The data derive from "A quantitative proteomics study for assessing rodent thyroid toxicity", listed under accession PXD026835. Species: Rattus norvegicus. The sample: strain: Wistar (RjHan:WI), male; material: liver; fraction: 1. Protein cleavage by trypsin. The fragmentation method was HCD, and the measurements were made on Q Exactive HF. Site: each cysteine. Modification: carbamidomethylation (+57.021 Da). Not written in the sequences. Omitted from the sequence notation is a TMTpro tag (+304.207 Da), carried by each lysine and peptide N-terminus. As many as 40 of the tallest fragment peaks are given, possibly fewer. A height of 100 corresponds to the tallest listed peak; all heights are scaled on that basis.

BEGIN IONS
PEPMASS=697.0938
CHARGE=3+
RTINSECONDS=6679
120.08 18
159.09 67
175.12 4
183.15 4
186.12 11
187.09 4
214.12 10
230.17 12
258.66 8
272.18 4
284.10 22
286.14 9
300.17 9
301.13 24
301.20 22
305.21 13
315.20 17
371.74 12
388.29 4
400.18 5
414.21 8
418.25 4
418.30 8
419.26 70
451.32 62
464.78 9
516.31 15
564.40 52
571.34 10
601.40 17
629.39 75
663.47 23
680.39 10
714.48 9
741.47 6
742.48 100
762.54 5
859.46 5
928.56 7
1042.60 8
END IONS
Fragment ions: y1 451.32; y2 564.40; y3 663.47; y4 762.54; b1 419.26; b2 516.31; b3 629.39; b4 742.48; b5 928.56; b6 1042.60; a3 601.40; a4 714.48; internal NV-CO 186.12; internal NV 214.12; internal LW-CO 272.18; internal VAD 286.14; internal LW 300.17; internal WN 301.13; internal NVAD 400.18; internal LWN 414.21; immonium W 159.09; tag ion 305.21
Proposed peptide: NPILWNVADVVIK
How sure: 0.99
Modifications: only the fixed ones; Formula: C86[13C]14H163N19[15N]4O24; Cleavages seen: 10 of 12; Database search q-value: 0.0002; Protein: Dolichyl-diphosphooligosaccharide--protein glycosyltransferase subunit 2 (Rpn2, P25235)